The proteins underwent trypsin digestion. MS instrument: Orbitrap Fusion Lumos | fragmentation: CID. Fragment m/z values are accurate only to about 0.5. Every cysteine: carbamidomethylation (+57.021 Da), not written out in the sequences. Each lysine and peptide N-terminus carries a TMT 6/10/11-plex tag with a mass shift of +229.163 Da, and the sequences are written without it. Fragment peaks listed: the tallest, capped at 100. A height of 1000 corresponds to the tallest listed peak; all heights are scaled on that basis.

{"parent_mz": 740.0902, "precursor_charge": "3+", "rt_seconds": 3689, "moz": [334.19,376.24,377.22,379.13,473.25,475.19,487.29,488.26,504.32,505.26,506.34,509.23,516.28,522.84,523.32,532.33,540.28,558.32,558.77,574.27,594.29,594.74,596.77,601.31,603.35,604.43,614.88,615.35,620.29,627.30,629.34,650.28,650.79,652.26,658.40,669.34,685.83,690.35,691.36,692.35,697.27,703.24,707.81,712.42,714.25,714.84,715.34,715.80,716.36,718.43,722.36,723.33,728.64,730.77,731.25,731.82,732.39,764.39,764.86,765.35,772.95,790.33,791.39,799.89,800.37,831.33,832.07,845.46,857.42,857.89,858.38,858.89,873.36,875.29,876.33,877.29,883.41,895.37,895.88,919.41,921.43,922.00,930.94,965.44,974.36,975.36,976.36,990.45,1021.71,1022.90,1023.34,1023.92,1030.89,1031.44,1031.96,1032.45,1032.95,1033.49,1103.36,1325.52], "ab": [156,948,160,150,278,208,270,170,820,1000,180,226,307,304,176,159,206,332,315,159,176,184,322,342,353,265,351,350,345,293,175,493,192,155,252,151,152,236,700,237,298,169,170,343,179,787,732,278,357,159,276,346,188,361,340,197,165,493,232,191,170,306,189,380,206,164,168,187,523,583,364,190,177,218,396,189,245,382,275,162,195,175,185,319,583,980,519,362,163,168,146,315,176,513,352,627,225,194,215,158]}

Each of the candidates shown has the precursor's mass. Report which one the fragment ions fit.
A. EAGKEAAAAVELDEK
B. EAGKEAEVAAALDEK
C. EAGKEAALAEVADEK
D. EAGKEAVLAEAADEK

EAGKEAALAEVADEK, choice C.

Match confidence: high
Matched peaks: 376.24 = y1 | 377.22 = y1 iso1 | 505.26 = y2 | 506.34 = y2 iso1 | 522.84 = b6++ | 558.32 = b7++ | 614.88 = b8++ | 620.29 = y3 | 650.28 = b9++ | 691.36 = y4 | 692.35 = y4 iso1 | 714.84 = b10++ | 764.39 = b11++ | 790.33 = y5 | 791.39 = y5 iso1 | 799.89 = b12++ | 857.42 = b13++ | 895.37 = y13++ | 919.41 = y6 | 930.94 = y14++ | 990.45 = y7